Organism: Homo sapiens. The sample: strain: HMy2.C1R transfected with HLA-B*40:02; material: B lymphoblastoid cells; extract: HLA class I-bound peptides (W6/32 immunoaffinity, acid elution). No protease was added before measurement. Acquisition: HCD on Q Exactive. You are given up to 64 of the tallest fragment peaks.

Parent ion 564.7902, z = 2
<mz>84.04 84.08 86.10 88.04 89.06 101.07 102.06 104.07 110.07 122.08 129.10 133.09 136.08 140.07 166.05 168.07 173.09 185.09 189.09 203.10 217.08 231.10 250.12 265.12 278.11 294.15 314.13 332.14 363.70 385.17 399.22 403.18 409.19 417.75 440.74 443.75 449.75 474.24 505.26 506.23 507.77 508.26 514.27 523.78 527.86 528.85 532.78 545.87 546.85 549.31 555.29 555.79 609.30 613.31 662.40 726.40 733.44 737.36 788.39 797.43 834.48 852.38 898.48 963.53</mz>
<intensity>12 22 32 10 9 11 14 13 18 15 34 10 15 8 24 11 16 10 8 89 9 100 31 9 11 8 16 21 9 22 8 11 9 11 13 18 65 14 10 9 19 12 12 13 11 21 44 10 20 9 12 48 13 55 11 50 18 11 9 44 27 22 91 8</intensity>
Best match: TETALYRKM(ox) (confidence 0.99)
Protein match: Peptidyl-prolyl cis-trans isomerase FKBP8 (FKBP8, Q14318) | Protein positions: 359-367 | Protein's organism: Homo sapiens | Precursor neutral mass: 1127.566 Da | Residues the ladder does not order: Y6-R7
Interpreted peaks:
231.10: b2
898.48: y7
203.10: a2
449.75: y7^2
613.31: y4
726.40: y5
555.79: precursor-18^2
797.43: y6
86.10: immonium L/I
834.48: y7-64
166.05: y1
84.08: immonium K-17
385.17: b4-18
332.14: b3
733.44: y6-64
173.09: int. TA
314.13: b3-18
136.08: immonium Y
102.06: immonium E
440.74: y7-18^2
514.27: y8^2
84.04: immonium E-18
417.75: y7-64^2
403.18: b4
662.40: y5-64
505.26: y8-18^2
549.31: y4-64
363.70: y5^2
294.15: y2
963.53: b8
399.22: y6^2